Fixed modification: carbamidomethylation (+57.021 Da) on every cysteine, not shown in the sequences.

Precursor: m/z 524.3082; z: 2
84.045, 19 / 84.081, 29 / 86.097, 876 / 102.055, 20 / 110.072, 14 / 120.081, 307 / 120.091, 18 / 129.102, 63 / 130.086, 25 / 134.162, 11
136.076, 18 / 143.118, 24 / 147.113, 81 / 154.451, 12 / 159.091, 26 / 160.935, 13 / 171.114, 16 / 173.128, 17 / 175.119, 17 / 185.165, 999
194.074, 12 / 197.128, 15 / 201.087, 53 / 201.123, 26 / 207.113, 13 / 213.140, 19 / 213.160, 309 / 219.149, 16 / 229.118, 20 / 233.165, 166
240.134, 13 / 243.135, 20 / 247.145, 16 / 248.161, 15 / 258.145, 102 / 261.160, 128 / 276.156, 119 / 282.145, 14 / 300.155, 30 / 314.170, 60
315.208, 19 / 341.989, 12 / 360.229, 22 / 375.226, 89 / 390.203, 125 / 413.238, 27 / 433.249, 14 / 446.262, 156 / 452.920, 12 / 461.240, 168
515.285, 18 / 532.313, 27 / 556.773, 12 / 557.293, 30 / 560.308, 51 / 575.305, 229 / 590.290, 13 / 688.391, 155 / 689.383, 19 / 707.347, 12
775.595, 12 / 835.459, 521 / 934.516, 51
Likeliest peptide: LVFLEAVEK
How sure: firm
Modifications: none; Formula: C50H82N10O14; Theoretical neutral mass: 1046.6012 Da; Matched intensity: 91%; Neutral mass: 1046.602 Da; Stretches of unproven order: L1-V2
Explained peaks: 185.165 -> a2, 86.097 -> imm L/I, 835.459 -> y7, 213.160 -> b2, 120.081 -> imm F, 575.305 -> y5, 461.240 -> int(FLEA), 233.165 -> int(FL-CO), 446.262 -> y4, 688.391 -> y6, 261.160 -> int(FL), 390.203 -> int(FLE), 276.156 -> y2, 258.145 -> y2-H2O, 375.226 -> y3, 147.113 -> y1, 129.102 -> y1-H2O, 314.170 -> int(LEA), 201.087 -> int(EA), 300.155 -> int(EAV), 557.293 -> y5-H2O, 84.081 -> imm K-NH3, 413.238 -> int(LEAV), 201.123 -> int(VE-CO), 130.086 -> y1-NH3, 143.118 -> int(AV-CO), 360.229 -> b3, 243.135 -> int(LE), 102.055 -> imm E, 229.118 -> int(VE), 84.045 -> imm E-H2O, 171.114 -> int(AV), 247.145 -> int(VF), 219.149 -> int(VF-CO), 282.145 -> int(EAV-H2O)

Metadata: The biological source of the sample is Verticillium dahliae JR2. Conditions of this sample: strain: JR2; material: mycelium; medium: potato dextrose medium; time: 72 h growth; extract: GFP-Trap affinity pull-down. Protein cleavage by trypsin. These spectra were measured on Q Exactive HF. Charge deconvolution was applied to those fragments whose charge was readable.